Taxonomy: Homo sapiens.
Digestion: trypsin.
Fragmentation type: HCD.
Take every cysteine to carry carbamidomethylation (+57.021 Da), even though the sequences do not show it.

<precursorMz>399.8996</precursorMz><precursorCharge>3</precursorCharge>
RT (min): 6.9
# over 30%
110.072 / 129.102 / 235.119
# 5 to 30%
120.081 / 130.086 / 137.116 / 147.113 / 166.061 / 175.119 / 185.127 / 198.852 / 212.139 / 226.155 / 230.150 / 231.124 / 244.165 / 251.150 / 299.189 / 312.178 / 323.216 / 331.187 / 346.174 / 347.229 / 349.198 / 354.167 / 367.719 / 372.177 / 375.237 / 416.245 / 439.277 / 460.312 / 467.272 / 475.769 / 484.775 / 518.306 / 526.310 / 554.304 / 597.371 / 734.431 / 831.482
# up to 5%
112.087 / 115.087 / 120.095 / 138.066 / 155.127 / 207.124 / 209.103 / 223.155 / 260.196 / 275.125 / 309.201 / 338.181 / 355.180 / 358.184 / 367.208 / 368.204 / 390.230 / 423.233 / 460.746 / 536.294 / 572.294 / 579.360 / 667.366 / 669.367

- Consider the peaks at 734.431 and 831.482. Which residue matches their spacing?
  Gap: 97.051 | Match: proline (P) | Residue mass: 97.053

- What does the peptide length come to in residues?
  Residue count: 10.

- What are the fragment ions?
  147.113 → y(1) +K
260.196 → y(2) +L
347.229 → y(3) +S
460.312 → y(4) +L
597.371 → y(5) +H
299.189 → y(5)++
734.431 → y(6) +H
367.719 → y(6)++
831.482 → y(7) +P
416.245 → y(7)++
484.775 → y(8)++ +H
230.150 → b(2) +TK
367.208 → b(3) +H
129.102 → y(1)-H2O
130.086 → y(1)-NH3
579.360 → y(5)-H2O
475.769 → y(8)-H2O++
212.139 → b(2)-H2O
349.198 → b(3)-H2O
460.746 → b(8)-H2O++
338.181 → HLS internal
372.177 → HPH internal
572.294 → PHHLS internal
110.072 → Imm-H

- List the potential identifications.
  - TKHPHHLSLK | secure, 99%

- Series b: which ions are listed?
  b2 and b3.